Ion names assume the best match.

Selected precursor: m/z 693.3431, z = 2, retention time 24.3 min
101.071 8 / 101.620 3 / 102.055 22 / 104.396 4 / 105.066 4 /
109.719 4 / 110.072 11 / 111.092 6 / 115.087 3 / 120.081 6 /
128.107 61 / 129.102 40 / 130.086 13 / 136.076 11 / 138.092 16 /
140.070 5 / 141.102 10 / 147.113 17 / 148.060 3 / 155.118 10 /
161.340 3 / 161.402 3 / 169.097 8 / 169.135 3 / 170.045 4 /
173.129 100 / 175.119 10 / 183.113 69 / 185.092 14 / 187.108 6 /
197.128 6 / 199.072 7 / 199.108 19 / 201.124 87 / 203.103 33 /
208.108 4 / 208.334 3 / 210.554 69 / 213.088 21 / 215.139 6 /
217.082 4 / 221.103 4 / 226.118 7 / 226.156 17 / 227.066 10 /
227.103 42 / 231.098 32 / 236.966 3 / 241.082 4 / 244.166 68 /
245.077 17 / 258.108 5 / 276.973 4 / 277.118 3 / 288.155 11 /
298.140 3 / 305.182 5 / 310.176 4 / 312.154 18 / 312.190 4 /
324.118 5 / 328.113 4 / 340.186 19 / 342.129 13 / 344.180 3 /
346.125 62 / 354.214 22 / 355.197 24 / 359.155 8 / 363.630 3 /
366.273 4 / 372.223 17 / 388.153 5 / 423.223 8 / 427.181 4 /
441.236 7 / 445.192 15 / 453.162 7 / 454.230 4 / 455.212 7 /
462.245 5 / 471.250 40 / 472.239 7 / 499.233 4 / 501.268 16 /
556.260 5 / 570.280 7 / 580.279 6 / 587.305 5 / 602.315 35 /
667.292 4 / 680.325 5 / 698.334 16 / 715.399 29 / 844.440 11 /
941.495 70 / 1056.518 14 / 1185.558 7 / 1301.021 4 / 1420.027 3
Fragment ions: 101.071 (Imm-Q); 102.055 (Imm-E); 129.102 (y1-H2O); 130.086 (y1-NH3); 147.113 (y1); 173.129 (a2); 183.113 (b2-H2O); 185.092 (DP-CO internal); 197.128 (LT-H2O internal); 199.108 (PE-CO internal); 201.124 (b2); 203.103 (TE-CO internal); 213.088 (DP internal); 215.139 (LT internal); 217.082 (ED-CO internal); 226.118 (QP internal); 226.156 (y2-H2O); 227.066 (ED-H2O internal); 227.103 (PE internal); 231.098 (TE internal); 244.166 (y2); 245.077 (ED internal); 258.108 (EQ internal); 312.154 (b3-H2O); 324.118 (EDP-H2O internal); 328.113 (TED-H2O internal); 340.186 (PEL internal); 342.129 (EDP internal); 344.180 (ELT internal); 346.125 (TED internal); 354.214 (y3-H2O); 355.197 (y3-NH3); 359.155 (TEQ internal); 372.223 (y3); 427.181 (b4-H2O); 441.236 (PELT internal); 445.192 (b4); 455.212 (DPEL internal); 462.245 (y8-H2O²⁺); 471.250 (y8²⁺); 472.239 (LTEQ internal); 501.268 (y4); 570.280 (PELTE internal); 602.315 (y5); 698.334 (PELTEQ internal); 715.399 (y6); 844.440 (y7); 941.495 (y8); 1056.518 (y9); 1185.558 (y10)
Candidate: VTEDPELTEQPK
How sure: 0.99
Formula: C59H96N14O24
Mass error: -0.4 ppm
Matched intensity: 75%
Bonds covered: 10 of 11

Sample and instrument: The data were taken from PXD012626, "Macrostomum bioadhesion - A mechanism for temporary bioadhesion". The sample comes from Macrostomum lignano. Enzyme used for proteolysis: trypsin. Mass spectrometer Q Exactive, fragmentation HCD.